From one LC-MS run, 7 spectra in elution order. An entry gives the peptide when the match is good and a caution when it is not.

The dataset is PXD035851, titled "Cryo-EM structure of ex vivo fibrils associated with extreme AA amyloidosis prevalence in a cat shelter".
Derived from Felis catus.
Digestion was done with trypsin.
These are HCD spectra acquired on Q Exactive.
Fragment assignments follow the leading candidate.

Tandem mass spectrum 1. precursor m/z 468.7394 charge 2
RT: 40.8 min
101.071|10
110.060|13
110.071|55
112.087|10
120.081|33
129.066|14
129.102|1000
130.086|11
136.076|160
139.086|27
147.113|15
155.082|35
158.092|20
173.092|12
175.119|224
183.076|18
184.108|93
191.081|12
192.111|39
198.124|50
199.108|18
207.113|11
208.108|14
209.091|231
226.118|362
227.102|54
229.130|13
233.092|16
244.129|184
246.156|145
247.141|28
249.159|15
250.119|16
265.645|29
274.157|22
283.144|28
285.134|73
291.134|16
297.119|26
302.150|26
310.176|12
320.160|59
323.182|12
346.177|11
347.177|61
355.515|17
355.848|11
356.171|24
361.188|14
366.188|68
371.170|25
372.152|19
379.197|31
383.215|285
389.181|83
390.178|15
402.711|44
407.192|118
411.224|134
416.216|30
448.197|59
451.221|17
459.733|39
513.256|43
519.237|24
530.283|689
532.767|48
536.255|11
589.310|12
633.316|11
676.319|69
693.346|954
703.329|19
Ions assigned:
175.119  y_1
246.156  y_2
383.215  y_3
530.283  y_4
265.645  y_4^2
693.346  y_5
347.177  y_5^2
411.224  y_6^2
244.129  b_2
407.192  b_3
158.092  y_1-NH3
229.130  y_2-NH3
366.188  y_3-NH3
513.256  y_4-NH3
676.319  y_5-NH3
402.711  y_6-NH3^2
226.118  b_2-H2O
227.102  b_2-NH3
389.181  b_3-H2O
536.255  b_4-H2O
379.197  a_3
459.733  precursor-H2O^2
285.134  internal FH
356.171  internal FHA
448.197  internal YFH
519.237  internal YFHA
110.071  imm H
112.087  imm R-NH3
120.081  imm F
136.076  imm Y
Plausible peptides: {"DKYFHAR": "99%"}
Measured neutral mass: 935.464 Da; Order not fixed by the main ion series: none

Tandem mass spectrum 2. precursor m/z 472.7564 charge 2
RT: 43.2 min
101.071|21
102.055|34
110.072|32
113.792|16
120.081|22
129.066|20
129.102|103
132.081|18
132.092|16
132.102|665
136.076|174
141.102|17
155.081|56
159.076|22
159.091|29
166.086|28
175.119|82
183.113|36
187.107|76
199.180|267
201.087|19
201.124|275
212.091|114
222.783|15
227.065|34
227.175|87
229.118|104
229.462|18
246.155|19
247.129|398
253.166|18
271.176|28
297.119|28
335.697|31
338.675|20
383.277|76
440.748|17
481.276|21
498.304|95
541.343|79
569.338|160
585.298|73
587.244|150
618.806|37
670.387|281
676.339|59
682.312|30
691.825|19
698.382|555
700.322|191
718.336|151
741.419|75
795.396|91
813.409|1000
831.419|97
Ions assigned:
132.102  y_1
247.129  y_2
718.336  y_6
831.419  y_7
227.175  b_2
383.277  b_3
498.304  b_4
569.338  b_5
698.382  b_6
813.409  b_7
229.118  y_2-H2O
700.322  y_6-H2O
481.276  b_4-NH3
795.396  b_7-H2O
199.180  a_2
541.343  a_5
670.387  a_6
201.087  internal AE
102.055  imm E
Plausible peptides: {"LLRDAEDL": "99%"}
Species: Felis catus; Measured neutral mass: 943.498 Da; Order not fixed by the main ion series: none

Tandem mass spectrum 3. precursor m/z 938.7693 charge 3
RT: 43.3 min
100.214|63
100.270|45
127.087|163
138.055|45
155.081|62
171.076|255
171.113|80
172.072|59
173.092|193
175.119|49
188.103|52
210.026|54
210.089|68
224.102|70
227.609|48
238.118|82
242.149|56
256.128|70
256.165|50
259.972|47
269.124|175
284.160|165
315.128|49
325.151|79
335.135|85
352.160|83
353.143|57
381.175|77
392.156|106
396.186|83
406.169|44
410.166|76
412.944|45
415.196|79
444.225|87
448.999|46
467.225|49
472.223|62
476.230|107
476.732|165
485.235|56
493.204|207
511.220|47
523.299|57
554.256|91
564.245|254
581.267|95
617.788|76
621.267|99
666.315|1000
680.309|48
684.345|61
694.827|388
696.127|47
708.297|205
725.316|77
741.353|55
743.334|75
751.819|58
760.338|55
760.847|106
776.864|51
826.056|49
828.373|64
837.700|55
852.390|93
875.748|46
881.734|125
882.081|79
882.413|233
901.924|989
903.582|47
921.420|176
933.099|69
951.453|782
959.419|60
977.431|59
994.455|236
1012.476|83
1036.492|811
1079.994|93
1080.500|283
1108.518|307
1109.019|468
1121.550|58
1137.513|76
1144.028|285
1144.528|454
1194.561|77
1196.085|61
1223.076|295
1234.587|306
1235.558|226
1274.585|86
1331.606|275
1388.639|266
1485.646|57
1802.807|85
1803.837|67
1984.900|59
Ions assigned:
523.299  y_4
951.453  y_8
476.230  y_8^2
1080.500  y_9
1137.513  y_10
1234.587  y_11
617.788  y_11^2
1331.606  y_12
666.315  y_12^2
1388.639  y_13
694.827  y_13^2
760.338  y_14^2
901.924  y_17^2
1036.492  y_20^2
1079.994  y_21^2
1108.518  y_22^2
1144.028  y_23^2
1194.561  y_24^2
1223.076  y_25^2
172.072  b_2
269.124  b_3
743.334  b_9
1012.476  b_12
467.225  y_8-H2O^2
352.160  b_4-H2O
353.143  b_4-NH3
410.166  b_5-NH3
511.220  b_6-NH3
581.267  b_7-H2O
725.316  b_9-H2O
994.455  b_12-H2O
933.099  precursor-NH3^3
127.087  internal GP-CO
155.081  internal GP
171.076  internal P(ox)G
171.113  internal GL
173.092  internal TA
238.118  internal GPT-H2O
256.128  internal GPT
284.160  internal P(ox)GL
315.128  internal GSP(ox)G
381.175  internal PPGE
472.223  internal P(ox)GLMG
485.235  internal PTGTAG
1109.019  y_22^2 13C
1144.528  y_23^2 13C
Plausible peptides: {"NGPTGTAGSP(ox)GVP(ox)GLMGPPGEP(ox)GEEGRYK": "70%", "anything else": "30%"}
Measured neutral mass: 2813.286 Da

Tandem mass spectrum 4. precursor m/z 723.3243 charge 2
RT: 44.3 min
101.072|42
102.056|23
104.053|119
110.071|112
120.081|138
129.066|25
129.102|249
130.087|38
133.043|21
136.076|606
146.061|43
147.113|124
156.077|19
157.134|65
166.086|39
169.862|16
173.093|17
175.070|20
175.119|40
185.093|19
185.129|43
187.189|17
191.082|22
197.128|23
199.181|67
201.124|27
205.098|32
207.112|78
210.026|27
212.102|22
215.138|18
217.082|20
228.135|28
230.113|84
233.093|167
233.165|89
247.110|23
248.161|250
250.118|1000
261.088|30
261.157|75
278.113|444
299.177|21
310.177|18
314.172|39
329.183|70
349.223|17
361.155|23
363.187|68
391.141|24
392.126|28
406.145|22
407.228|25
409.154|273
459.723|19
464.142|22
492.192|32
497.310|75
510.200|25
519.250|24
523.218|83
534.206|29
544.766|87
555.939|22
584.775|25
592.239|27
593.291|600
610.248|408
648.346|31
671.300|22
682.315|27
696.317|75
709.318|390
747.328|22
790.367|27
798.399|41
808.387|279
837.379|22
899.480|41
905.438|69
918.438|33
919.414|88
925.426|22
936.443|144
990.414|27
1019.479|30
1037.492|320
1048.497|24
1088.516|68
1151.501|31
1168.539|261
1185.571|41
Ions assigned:
147.113  y_1
248.161  y_2
363.187  y_3
523.218  y_4
610.248  y_5
709.318  y_6
808.387  y_7
936.443  y_8
1037.492  y_9
519.250  y_9^2
1168.539  y_10
584.775  y_10^2
278.113  b_2
409.154  b_3
510.200  b_4
129.102  y_1-H2O
130.087  y_1-NH3
592.239  y_5-H2O
918.438  y_8-H2O
919.414  y_8-NH3
459.723  y_8-H2O^2
1019.479  y_9-H2O
1151.501  y_10-NH3
261.088  b_2-NH3
391.141  b_3-H2O
392.126  b_3-NH3
492.192  b_4-H2O
250.118  a_2
212.102  internal TQ-H2O
217.082  internal DT
228.135  internal QV
230.113  internal TQ
329.183  internal TQV
361.155  internal MTQ
464.142  internal SC(cam)DT
101.072  imm Q
104.053  imm M
133.043  imm C(cam)
136.076  imm Y
Plausible peptides: {"NYMTQVVSC(cam)DTK": "99%"}
Species: Felis catus; Measured neutral mass: 1444.634 Da; Order not fixed by the main ion series: N1-Y2

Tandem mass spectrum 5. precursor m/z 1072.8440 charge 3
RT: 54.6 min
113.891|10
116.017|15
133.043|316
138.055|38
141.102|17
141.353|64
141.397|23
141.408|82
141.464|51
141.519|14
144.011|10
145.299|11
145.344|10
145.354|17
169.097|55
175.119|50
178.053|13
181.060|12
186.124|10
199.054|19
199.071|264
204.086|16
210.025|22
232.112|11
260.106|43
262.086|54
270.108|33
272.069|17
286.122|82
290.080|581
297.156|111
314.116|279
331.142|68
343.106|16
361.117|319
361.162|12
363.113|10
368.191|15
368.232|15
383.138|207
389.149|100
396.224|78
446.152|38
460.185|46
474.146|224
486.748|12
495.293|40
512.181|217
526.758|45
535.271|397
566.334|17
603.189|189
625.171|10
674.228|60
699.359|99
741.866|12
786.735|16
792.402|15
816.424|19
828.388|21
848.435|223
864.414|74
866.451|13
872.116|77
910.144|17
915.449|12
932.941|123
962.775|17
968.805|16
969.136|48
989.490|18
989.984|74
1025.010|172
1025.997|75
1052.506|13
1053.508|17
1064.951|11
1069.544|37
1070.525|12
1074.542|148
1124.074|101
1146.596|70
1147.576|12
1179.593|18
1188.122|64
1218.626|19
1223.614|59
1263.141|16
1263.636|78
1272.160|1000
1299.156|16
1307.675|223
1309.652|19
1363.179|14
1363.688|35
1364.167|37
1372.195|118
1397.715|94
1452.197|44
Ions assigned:
175.119  y_1
486.748  y_7^2
1069.544  y_8
535.271  y_8^2
1397.715  y_11
699.359  y_11^2
864.414  y_14^2
932.941  y_15^2
989.490  y_16^2
1025.010  y_17^2
1074.542  y_18^2
1124.074  y_19^2
1188.122  y_20^2
1223.614  y_21^2
1272.160  y_22^2
1307.675  y_23^2
1372.195  y_24^2
1452.197  y_25^2
314.116  b_3
474.146  b_4
603.189  b_5
674.228  b_6
1052.506  y_8-NH3
526.758  y_8-NH3^2
1179.593  y_20-NH3^2
1263.141  y_22-H2O^2
1263.636  y_22-NH3^2
1299.156  y_23-NH3^2
1363.179  y_24-H2O^2
1363.688  y_24-NH3^2
116.017  a_1
286.122  a_3
446.152  a_4
141.102  internal AP-CO
169.097  internal AP
232.112  internal VC(cam)-CO
260.106  internal VC(cam)
262.086  internal C(cam)E-CO
272.069  internal C(cam)E-H2O
290.080  internal C(cam)E
297.156  internal PAQ
331.142  internal AVC(cam)
343.106  internal C(cam)EA-H2O
361.117  internal C(cam)EA
368.191  internal APAQ
389.149  internal VC(cam)E
396.224  internal PAQV
460.185  internal AVC(cam)E
495.293  internal PAQVV
133.043  imm C(cam)
Plausible peptides: {"C(pyrocam)AVC(cam)EAPAQVVALHSQDQSIPPC(cam)PRTWR": "70%", "anything else": "30%"}
Measured neutral mass: 3215.510 Da

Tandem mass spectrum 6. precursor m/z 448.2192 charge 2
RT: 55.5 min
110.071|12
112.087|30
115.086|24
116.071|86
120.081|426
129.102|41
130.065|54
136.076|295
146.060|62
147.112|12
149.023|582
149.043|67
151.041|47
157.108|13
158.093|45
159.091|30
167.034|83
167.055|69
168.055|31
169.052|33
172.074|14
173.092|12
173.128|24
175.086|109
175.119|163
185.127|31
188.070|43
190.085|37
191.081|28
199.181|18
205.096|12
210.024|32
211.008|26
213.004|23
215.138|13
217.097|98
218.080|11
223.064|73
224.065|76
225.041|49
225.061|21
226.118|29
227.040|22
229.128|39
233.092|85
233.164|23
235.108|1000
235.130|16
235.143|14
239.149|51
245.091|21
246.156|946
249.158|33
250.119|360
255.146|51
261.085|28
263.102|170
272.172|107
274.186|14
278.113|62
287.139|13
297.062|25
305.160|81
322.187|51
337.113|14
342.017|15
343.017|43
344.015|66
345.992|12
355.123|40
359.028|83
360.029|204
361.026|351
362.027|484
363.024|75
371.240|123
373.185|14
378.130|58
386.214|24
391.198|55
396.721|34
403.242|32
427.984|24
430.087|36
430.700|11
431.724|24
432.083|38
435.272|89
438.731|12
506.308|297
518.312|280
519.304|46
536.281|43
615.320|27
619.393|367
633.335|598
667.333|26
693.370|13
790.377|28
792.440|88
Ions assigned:
116.071  y_1
272.172  y_2
371.240  y_3
518.312  y_4
633.335  y_5
263.102  b_2
378.130  b_3
255.146  y_2-NH3
615.320  y_5-H2O
245.091  b_2-H2O
235.108  a_2
112.087  imm R-NH3
120.081  imm F
Plausible peptides: {"DFDFVRP": "95%"}
Species: Felis catus; Measured neutral mass: 894.424 Da; Order not fixed by the main ion series: D1-F2

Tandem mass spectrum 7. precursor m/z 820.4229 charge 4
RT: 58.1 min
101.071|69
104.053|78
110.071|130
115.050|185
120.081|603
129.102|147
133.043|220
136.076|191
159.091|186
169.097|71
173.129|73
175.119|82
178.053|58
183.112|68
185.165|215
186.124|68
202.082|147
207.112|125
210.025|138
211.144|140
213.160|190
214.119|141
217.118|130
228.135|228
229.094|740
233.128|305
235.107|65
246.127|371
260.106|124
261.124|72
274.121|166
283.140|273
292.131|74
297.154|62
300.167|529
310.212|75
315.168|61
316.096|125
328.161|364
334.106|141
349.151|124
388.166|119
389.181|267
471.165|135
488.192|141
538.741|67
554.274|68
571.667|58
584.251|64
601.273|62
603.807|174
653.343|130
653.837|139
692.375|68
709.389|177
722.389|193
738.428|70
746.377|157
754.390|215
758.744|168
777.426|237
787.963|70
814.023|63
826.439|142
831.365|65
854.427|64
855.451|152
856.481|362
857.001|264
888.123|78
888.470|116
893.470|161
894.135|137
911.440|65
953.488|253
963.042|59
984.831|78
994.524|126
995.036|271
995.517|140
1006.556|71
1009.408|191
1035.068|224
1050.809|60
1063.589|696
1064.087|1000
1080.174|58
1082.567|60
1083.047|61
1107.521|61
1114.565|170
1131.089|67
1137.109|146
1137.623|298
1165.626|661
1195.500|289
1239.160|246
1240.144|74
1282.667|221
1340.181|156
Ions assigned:
217.118  y_2
738.428  y_13^2
787.963  y_14^2
856.481  y_15^2
963.042  y_17^2
1006.556  y_18^2
1035.068  y_19^2
1063.589  y_20^2
709.389  y_20^3
1137.109  y_21^2
1165.626  y_22^2
777.426  y_22^3
1239.160  y_23^2
826.439  y_23^3
1282.667  y_24^2
855.451  y_24^3
893.470  y_25^3
115.050  b_2
229.094  b_3
328.161  b_4
488.192  b_5
601.273  b_6
471.165  b_5-NH3
584.251  b_6-NH3
300.167  a_4
202.082  internal GGS
349.151  internal NSF
388.166  internal C(cam)IN
104.053  imm M
110.071  imm H
120.081  imm F
133.043  imm C(cam)
1064.087  y_20^2 13C
Plausible peptides: {"GGNVC(cam)INSFGFGGSNVHVILRPNMRPPLAPT": "99%"}
Species: Felis catus; Measured neutral mass: 3277.662 Da; Order not fixed by the main ion series: N15-V16, I19-A29, P30-T31